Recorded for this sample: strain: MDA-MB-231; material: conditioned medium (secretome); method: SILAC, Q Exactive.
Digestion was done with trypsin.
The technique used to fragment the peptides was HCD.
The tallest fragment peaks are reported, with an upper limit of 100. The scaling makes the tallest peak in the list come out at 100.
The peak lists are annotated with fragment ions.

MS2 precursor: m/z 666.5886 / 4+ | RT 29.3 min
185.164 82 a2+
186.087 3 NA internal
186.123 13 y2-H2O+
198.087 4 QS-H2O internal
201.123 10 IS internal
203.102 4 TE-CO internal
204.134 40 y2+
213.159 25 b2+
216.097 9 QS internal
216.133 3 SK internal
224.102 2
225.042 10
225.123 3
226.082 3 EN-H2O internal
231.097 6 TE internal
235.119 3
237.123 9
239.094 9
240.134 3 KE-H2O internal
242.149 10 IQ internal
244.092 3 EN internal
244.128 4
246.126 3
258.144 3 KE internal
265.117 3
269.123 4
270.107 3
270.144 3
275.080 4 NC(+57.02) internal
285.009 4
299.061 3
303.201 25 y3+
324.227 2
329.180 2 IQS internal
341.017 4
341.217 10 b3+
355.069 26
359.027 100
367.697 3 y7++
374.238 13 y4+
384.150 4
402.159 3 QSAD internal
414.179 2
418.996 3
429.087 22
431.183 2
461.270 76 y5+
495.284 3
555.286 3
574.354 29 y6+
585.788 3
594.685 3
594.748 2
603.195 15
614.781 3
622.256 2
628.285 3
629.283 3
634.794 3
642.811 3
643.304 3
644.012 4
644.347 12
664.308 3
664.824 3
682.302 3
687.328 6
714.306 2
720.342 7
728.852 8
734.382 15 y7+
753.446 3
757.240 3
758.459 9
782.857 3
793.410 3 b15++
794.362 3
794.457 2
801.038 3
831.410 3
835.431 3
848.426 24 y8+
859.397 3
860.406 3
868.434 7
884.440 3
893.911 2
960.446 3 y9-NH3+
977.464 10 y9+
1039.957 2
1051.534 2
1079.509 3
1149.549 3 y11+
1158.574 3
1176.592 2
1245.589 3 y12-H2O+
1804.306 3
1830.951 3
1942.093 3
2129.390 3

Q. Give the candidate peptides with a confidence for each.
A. {"VIQSADSKTKENVNATENC(+57.02)ISAVGK": "99%"}

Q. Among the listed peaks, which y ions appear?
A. y2, y3, y4, y5, y6, y7, y8, y9 and y11.

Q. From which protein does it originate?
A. Importin-5 (IPO5, O00410), residues 954 to 978.

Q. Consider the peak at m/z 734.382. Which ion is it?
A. m/z 734.382 is assigned as y7+, that is, the last 7 residues (CISAVGK), charge 1+.